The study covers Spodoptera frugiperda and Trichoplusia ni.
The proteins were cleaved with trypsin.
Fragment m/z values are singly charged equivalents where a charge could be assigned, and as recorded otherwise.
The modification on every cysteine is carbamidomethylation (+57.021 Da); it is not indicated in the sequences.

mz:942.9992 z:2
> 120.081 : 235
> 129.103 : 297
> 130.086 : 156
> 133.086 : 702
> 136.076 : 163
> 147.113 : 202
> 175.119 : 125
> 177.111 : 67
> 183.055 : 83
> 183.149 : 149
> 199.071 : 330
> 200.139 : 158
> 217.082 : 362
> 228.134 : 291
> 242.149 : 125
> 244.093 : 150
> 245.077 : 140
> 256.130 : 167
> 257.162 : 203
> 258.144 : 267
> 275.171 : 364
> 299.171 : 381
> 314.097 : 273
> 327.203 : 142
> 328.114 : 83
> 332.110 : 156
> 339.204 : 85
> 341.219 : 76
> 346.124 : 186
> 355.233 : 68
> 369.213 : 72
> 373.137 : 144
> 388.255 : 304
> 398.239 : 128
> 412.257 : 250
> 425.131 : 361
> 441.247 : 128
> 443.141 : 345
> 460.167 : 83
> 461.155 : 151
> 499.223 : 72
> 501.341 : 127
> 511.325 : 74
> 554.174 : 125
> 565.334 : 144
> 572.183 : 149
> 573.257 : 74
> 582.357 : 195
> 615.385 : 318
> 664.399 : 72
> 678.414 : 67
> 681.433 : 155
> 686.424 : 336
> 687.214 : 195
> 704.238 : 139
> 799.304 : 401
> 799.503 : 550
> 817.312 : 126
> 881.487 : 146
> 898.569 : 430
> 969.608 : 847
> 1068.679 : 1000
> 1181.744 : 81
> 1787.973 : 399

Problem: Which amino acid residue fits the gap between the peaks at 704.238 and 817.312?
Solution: Observed 113.074, residue mass 113.084, matched to leucine or isoleucine (L/I).

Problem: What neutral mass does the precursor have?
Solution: (m/z − 1.00728) × 2 = 1883.984 Da.

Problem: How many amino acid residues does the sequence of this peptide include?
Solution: A total of 17 residues.

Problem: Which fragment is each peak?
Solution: 147.113: y1, 275.171: y2, 388.255: y3, 501.341: y4, 615.385: y5, 686.424: y6, 799.503: y7, 898.569: y8, 969.608: y9, 1068.679: y10, 245.077: b2, 332.110: b3, 461.155: b4, 704.238: b6, 817.312: b7, 129.103: y1-H2O, 130.086: y1-NH3, 257.162: y2-H2O, 258.144: y2-NH3, 314.097: b3-H2O, 443.141: b4-H2O, 572.183: b5-H2O, 687.214: b6-NH3, 799.304: b7-H2O, 217.082: a2, 200.139: int NI-CO, 228.134: int NI, 242.149: int IQ, 244.093: int EN, 299.171: int LAN, 327.203: int NIV, 328.114: int SEE-H2O, 341.219: int NLI, 346.124: int SEE, 355.233: int LIQ, 373.137: int EEN, 398.239: int NIVA, 412.257: int LANL, 460.167: int SEEN

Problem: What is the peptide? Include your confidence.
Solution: EDSEENIVAVLANLIQK, confident, 99%

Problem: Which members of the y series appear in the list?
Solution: y1, y2, y3, y4, y5, y6, y7, y8, y9 and y10.

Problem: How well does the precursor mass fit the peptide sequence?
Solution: A theoretical m/z of 942.9993 puts the error at -0.1 ppm.

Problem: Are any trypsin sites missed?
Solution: Missed sites: 0.

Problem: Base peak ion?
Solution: Peak at m/z 1068.679, assigned y10: the last 10 residues (VAVLANLIQK), charge 1+.